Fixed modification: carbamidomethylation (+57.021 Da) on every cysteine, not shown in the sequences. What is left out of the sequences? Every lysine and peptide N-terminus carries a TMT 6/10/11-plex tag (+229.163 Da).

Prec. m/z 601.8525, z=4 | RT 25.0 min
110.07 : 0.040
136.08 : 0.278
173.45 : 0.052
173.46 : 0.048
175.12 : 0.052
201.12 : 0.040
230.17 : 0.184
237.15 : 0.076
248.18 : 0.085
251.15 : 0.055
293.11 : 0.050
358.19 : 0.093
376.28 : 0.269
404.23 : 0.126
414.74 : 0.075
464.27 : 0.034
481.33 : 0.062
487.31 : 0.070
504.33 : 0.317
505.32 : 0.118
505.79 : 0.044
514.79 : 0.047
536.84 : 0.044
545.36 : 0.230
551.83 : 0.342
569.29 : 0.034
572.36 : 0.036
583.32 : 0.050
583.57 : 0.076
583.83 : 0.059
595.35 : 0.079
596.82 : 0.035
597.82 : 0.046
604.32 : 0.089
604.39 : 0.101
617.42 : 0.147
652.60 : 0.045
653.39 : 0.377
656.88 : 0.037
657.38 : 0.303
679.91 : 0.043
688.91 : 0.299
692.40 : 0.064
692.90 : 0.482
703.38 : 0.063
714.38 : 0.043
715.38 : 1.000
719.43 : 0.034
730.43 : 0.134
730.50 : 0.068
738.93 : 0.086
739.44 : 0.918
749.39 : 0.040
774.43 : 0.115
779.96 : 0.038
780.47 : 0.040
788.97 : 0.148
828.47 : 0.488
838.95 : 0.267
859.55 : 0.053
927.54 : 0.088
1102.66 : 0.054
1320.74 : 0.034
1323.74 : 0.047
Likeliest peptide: SSPVDLVTATDQKVEK
Match confidence: very strong
Next best: n/a
Chemical formula: C97[13C]12H185N22[15N]3O34; Precursor error: -0.9 ppm; Intensity explained: 54%; Protein: Inositol monophosphatase 1 (IMPA1, P29218); Organism: Homo sapiens; Precursor neutral mass: 2403.381 Da
Fragment ions:
376.28	y(1)
505.32	y(2)
604.39	y(3)
481.33	y(4)²⁺
545.36	y(5)²⁺
653.39	y(7)²⁺
688.91	y(8)²⁺
739.44	y(9)²⁺
788.97	y(10)²⁺
404.23	b(2)
715.38	b(5)
828.47	b(6)
927.54	b(7)
487.31	y(2)-H2O
536.84	y(5)-NH3²⁺
679.91	y(8)-H2O²⁺
730.43	y(9)-H2O²⁺
779.96	y(10)-H2O²⁺
201.12	int. VT
230.17	intact tag
780.47	y(10)-H2O²⁺ isotope

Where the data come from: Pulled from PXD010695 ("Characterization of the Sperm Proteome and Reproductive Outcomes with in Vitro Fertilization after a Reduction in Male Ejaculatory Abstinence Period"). The sample material stems from Homo sapiens. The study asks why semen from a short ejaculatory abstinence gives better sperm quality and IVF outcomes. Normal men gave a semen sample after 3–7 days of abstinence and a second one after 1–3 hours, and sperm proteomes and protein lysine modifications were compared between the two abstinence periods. The sample: material: sperm from semen; clinical group: normal. Protease used: trypsin. Tandem mass spectra were obtained on Orbitrap Fusion by means of HCD fragmentation.